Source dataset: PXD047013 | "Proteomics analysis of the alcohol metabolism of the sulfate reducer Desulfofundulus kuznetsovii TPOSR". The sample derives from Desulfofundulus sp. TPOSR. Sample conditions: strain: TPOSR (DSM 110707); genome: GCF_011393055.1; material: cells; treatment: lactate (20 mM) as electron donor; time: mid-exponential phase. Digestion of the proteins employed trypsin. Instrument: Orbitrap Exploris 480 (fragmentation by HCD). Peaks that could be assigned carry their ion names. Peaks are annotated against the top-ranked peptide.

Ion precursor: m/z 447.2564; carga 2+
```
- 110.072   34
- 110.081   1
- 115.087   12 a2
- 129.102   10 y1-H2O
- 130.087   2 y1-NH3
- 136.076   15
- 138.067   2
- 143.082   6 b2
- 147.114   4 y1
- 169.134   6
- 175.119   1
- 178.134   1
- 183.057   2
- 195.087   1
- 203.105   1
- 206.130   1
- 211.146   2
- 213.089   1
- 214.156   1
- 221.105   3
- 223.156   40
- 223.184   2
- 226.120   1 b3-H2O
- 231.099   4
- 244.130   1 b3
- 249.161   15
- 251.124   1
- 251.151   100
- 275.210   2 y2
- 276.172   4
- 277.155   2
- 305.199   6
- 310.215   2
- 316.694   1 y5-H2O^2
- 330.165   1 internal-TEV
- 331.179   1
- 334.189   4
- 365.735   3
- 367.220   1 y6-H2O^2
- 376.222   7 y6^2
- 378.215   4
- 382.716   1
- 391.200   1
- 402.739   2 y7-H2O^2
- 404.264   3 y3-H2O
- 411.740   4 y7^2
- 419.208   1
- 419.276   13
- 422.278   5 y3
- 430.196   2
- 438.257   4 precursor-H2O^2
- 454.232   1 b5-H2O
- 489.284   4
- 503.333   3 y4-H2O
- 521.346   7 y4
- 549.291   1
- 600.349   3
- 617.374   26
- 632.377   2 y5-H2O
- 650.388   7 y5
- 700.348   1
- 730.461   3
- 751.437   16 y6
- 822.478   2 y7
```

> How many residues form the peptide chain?
Residue count: 8.

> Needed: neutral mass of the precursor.
892.498 Da; that is (m/z − 1.00728) times 2.

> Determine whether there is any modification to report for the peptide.
No, there is none to report.

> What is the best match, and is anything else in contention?
* AATEVFKK (0.90)

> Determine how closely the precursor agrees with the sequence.
The calculated m/z equals 447.2582; accordingly, the error equals -4.0 ppm.

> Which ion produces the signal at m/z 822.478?
That's y7 at m/z 822.478, in other words the last 7 residues (ATEVFKK), charge 1+.